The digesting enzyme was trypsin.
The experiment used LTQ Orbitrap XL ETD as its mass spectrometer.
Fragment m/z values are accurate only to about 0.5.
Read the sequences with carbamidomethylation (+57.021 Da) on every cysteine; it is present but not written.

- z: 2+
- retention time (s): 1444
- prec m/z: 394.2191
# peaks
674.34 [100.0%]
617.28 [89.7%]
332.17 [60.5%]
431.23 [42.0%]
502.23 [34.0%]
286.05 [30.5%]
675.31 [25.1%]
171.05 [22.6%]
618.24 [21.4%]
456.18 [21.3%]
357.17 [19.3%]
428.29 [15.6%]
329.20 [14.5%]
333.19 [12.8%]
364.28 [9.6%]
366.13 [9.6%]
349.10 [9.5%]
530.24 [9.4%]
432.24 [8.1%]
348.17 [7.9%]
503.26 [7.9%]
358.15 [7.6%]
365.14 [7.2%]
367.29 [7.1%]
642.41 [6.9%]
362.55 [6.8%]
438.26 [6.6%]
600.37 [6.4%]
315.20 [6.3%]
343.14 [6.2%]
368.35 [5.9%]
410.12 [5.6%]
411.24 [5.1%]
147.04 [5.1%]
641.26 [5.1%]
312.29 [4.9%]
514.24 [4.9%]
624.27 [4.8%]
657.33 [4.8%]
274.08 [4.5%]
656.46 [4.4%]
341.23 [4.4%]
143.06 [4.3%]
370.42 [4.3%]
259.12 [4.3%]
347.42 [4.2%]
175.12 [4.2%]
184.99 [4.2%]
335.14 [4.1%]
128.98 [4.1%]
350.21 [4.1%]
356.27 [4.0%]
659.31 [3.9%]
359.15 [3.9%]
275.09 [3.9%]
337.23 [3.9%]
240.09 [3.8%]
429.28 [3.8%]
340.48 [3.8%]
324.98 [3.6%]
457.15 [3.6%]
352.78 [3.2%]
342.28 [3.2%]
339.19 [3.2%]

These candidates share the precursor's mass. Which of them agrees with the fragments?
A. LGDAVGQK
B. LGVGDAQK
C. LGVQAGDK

Final answer: A, LGDAVGQK. In terms of matched b and y ions, the counts are 13 for A, 7 for B and 6 for C.

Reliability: 99%
Peak annotations: 143.06 -> a2 | 147.04 -> y1 | 171.05 -> b2 | 275.09 -> y2 | 286.05 -> b3 | 332.17 -> y3 | 339.19 -> b4-H2O | 357.17 -> b4 | 431.23 -> y4 | 432.24 -> y4 iso1 | 438.26 -> b5-H2O | 456.18 -> b5 | 457.15 -> b5 iso1 | 502.23 -> y5 | 503.26 -> y5 iso1 | 617.28 -> y6 | 618.24 -> y6 iso1 | 624.27 -> b7-NH3 | 641.26 -> b7 | 657.33 -> y7-NH3 | 674.34 -> y7 | 675.31 -> y7 iso1